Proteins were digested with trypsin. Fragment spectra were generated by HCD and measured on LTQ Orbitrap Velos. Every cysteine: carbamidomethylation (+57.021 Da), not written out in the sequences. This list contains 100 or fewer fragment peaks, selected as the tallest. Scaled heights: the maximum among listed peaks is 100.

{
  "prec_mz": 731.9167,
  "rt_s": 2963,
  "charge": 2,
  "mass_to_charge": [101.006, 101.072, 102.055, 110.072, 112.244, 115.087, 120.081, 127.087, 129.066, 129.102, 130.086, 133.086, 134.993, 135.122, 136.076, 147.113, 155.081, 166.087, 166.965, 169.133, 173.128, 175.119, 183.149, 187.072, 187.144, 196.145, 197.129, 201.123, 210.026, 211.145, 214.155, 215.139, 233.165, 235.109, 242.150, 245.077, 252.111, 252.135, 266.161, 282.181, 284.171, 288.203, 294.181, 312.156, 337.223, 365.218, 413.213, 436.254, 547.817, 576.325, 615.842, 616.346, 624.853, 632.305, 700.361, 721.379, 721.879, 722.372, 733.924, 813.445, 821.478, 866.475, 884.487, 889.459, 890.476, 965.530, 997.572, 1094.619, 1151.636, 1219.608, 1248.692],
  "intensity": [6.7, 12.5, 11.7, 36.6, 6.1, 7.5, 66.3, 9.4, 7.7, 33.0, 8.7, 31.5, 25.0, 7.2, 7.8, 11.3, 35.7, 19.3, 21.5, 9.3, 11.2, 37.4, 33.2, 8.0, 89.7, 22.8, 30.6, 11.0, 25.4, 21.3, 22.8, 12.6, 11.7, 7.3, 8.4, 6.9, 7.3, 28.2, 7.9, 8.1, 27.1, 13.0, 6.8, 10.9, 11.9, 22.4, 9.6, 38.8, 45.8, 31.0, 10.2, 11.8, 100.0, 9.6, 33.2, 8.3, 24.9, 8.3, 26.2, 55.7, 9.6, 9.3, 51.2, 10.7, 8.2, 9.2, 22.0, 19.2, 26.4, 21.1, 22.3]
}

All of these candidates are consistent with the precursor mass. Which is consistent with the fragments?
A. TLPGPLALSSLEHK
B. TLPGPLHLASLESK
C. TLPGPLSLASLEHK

It's A: TLPGPLALSSLEHK.

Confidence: secure
Explained peaks: 102.055 -> immonium E, 110.072 -> immonium H, 127.087 -> int(PG-CO), 129.102 -> y1-H2O, 130.086 -> y1-NH3, 147.113 -> y1, 155.081 -> int(PG), 173.128 -> int(LS-CO), 183.149 -> int(LP-CO), 187.144 -> a2, 197.129 -> b2-H2O, 201.123 -> int(LS), 211.145 -> int(LP), 215.139 -> b2, 252.135 -> int(PGP), 266.161 -> y2-H2O, 282.181 -> int(PLA), 284.171 -> y2, 294.181 -> b3-H2O, 365.218 -> int(LPGP), 413.213 -> y3, 436.254 -> int(PGPLA), 547.817 -> y10²⁺, 576.325 -> y11²⁺, 615.842 -> y12-H2O²⁺, 616.346 -> y12-H2O²⁺ isotope, 624.853 -> y12²⁺, 700.361 -> y6, 813.445 -> y7, 866.475 -> y8-H2O, 884.487 -> y8, 997.572 -> y9, 1094.619 -> y10, 1151.636 -> y11, 1248.692 -> y12